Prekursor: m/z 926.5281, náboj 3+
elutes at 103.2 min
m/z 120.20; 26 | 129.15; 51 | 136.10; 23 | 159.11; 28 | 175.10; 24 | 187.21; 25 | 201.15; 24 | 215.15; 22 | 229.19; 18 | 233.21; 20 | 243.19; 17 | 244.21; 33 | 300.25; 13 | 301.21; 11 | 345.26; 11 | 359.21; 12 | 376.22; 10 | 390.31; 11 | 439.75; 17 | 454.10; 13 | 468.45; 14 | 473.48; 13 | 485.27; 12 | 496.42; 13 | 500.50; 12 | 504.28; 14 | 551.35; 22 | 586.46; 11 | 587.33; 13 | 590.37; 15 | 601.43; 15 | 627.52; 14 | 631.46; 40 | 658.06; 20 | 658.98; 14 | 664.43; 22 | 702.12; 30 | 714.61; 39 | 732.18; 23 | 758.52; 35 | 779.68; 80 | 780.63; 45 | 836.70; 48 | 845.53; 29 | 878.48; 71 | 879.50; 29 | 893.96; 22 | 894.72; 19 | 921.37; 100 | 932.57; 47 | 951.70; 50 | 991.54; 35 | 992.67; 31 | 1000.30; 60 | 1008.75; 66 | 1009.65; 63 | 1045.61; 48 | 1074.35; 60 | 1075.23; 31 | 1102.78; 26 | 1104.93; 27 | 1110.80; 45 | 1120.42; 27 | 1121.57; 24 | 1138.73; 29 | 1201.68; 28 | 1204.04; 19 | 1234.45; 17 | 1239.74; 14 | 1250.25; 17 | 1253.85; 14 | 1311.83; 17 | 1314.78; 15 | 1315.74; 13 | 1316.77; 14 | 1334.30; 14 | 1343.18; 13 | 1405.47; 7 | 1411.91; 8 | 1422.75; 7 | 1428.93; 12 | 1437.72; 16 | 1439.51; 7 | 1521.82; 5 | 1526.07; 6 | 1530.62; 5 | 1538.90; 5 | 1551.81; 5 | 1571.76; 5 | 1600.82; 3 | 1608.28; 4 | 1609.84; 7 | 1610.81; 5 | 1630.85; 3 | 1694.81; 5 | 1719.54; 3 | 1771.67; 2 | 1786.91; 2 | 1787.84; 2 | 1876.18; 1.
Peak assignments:
b18++	1074.35
a1+	129.15
y5+	631.46
y17+++	702.12
y10-NH3+	1201.68
immonium F	120.20
y1+	175.10
b12++	732.18
b11-H2O+	1316.77
b21++	1253.85
b4+	504.28
Plausible peptides: {"RLSFAVPFREMKPVIFLDVFLPR": "85%"}
Modified residues: none | Chemical formula: C134H209N33O29S | Monoisotopic mass: 2776.5615 Da | Explained intensity: 14% | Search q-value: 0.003 | Source protein: DNA-dependent protein kinase catalytic subunit (PRKDC, P78527) | Location: 891-913 | Species: Homo sapiens | Precursor neutral mass: 2776.562 Da | Residues whose order the peaks leave open: R1-F4, A5-V6, P7-K12, P13-D18, V19-L21

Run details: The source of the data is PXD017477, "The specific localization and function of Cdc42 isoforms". In terms of species, the sample is from Homo sapiens. GFP-Trap pull-down from transfected HEK cell lysates, on-bead trypsin/LysC digestion, C18 StageTip desalting; nanoLC C18 50 cm, 100 min gradient, Orbitrap Fusion with HCD and ion-trap MS/MS; Sequest HT/Proteome Discoverer search results (.msf). Recorded for this sample: strain: HEK; material: cell lysate; extract: GFP-Trap immunoprecipitation, on-bead trypsin/LysC digest; time: 2 days after transfection. Cleaved with trypsin. Mass spectrometer: Orbitrap Fusion. Fragmentation method: HCD. Fragments were measured at unit resolution, so match them within 0.5 m/z.